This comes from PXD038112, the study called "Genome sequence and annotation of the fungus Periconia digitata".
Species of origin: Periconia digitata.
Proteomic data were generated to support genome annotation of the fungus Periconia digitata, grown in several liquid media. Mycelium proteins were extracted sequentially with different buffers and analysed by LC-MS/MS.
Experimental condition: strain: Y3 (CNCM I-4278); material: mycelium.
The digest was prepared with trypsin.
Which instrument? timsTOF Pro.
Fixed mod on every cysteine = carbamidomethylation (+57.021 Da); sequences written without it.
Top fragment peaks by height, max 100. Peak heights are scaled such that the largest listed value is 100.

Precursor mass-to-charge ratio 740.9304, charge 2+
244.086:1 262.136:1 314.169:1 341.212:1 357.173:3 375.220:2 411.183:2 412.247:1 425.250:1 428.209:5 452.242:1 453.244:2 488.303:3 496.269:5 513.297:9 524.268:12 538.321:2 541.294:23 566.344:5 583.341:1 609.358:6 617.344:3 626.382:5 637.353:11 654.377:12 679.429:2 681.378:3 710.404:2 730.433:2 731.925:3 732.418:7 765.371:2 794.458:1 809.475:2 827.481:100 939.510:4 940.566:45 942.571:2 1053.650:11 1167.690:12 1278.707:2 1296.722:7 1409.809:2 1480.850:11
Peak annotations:
y2+ +DK	262.136
y3+ +I	375.220
y4+ +L	488.303
y5+ +E	617.344
y6+ +L	730.433
y7+ +P	827.481
y8+ +L	940.566
y9+ +L	1053.650
y10+ +N	1167.690
y11+ +E	1296.722
y12+ +L	1409.809
b3+ +ALE	314.169
b4+ +N	428.209
b5+ +L	541.294
b6+ +L	654.377
y7-H2O+	809.475
y11-H2O+	1278.707
b4-NH3+	411.183
b5-NH3+	524.268
b6-NH3+	637.353
a5+	513.297
a6+	626.382
parent-H2O++	731.925
parent-NH3++	732.418
parent+	1480.850
internal LEN	357.173
internal PLELID	681.378
Proposed sequence: ALENLLPLELIDK
How sure: 99%
Lower-ranked matches: none close
Modified residues: none | Calculated mass: 1479.8548 Da | Mass error: -5.8 ppm | Bond coverage: 11 of 12 | Protein: Sm domain-containing protein (PDIGIT_LOCUS14756, A0A9W4XZ74) | Peptide ends: one end was not made by the enzyme